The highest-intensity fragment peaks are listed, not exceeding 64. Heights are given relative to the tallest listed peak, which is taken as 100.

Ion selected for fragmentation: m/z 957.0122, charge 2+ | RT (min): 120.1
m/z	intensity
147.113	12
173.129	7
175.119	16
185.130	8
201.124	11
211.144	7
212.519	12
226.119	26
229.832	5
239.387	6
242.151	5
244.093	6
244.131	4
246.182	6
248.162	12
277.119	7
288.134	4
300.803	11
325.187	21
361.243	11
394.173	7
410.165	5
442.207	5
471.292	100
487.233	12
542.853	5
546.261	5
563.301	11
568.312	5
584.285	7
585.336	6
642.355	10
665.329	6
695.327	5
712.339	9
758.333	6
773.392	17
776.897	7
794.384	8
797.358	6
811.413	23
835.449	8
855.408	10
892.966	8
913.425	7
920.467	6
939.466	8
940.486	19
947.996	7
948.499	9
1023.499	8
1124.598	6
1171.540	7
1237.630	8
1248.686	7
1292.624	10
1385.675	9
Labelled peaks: 147.113 y1, 248.162 y2, 361.243 y3, 563.301 y5, 1248.686 y11, 835.449 y16^2+, 892.966 y17^2+, 244.131 b2, 665.329 b7, 1023.499 b10, 1237.630 b12, 776.897 b15^2+, 226.119 b2-18, 947.996 parent-18^2+, 948.499 parent-17^2+
Call: KN[Deamidated]GGLGHMNITLLSDLTK, firm
Modified residues: deamidation on N2
Theoretical neutral mass: 1912.0088 Da
Mass error: +0.5 ppm
Precursor neutral mass: 1912.010 Da
Order not fixed by the main ion series: G3-H7, M8-I10, T11-L12, S14-D15

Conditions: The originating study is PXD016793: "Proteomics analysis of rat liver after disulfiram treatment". Taxonomy: Rattus norvegicus. Liver homogenized in sodium deoxycholate buffer, reduced/alkylated (TCEP, chloroacetamide), trypsin digested, SDB-RPS StageTip cleanup; nanoLC C18 120 min gradient, Q Exactive HF-X DDA top20 HCD positive mode; MaxQuant LFQ. Experimental condition: strain: Sprague-Dawley; material: liver; treatment: none (standard diet alone); dose: 0 mg/kg body weight; medium: standard diet; time: 12 weeks. Enzyme used for proteolysis: trypsin. Fragmentation was carried out by HCD.